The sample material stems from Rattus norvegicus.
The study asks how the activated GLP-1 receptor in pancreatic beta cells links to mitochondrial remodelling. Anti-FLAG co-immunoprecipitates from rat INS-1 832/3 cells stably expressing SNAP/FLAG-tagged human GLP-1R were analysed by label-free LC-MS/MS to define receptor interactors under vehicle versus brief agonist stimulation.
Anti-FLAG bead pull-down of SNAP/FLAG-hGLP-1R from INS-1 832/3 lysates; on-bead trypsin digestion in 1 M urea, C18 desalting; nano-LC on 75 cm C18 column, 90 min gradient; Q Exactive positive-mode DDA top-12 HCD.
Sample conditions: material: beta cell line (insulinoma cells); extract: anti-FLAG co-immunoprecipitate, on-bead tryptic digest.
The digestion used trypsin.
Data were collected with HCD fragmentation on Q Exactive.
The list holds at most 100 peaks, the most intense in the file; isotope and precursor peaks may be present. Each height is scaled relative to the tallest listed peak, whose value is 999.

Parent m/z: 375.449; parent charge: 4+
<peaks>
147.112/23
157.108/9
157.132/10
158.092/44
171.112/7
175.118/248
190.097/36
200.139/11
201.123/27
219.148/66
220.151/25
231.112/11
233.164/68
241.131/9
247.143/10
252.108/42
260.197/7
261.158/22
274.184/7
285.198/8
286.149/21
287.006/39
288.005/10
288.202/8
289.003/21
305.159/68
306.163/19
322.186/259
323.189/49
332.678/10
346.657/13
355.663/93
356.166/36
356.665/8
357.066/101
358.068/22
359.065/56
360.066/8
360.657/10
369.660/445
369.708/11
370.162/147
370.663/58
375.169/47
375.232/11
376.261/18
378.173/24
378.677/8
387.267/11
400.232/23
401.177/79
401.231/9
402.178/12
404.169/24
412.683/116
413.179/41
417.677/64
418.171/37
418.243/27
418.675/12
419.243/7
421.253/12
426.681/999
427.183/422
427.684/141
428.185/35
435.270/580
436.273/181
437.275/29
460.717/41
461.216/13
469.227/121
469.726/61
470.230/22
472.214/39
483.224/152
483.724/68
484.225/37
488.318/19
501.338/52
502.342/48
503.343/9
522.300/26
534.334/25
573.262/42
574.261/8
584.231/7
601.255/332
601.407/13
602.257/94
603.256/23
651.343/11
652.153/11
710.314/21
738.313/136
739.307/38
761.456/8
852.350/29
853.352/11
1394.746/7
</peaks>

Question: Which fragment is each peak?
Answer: 175.118 y1, 322.186 y2, 435.270 y3, 534.334 y4, 286.149 b2, 401.177 b3, 472.214 b4, 601.255 b5, 738.313 b6, 369.660 b6 2+, 852.350 b7, 426.681 b7 2+, 483.224 b8 2+, 157.108 y1-H2O, 158.092 y1-NH3, 305.159 y2-NH3, 418.243 y3-NH3, 584.231 b5-NH3, 360.657 b6-H2O 2+, 417.677 b7-H2O 2+, 418.171 b7-NH3 2+, 573.262 a5, 710.314 a6, 233.164 LF-CO internal, 252.108 HN internal, 261.158 LF internal, 306.163 y2-NH3 13C, 323.189 y2 13C, 370.162 b6 2+ 13C, 370.663 b6 2+ 13C2, 402.178 b3 13C, 418.675 b7-NH3 2+ 13C, 419.243 y3-NH3 13C, 427.183 b7 2+ 13C, 427.684 b7 2+ 13C2, 428.185 b7 2+ 13C3, 436.273 y3 13C, 437.275 y3 13C2, 483.724 b8 2+ 13C, 484.225 b8 2+ 13C2, 574.261 a5 13C, 602.257 b5 13C, 603.256 b5 13C2, 853.352 b7 13C

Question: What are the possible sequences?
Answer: REDAEHNLVLFR
How sure: 99%
Competing matches: none close

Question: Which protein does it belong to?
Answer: Peripherin (Prph, P21807), residues 187 to 198.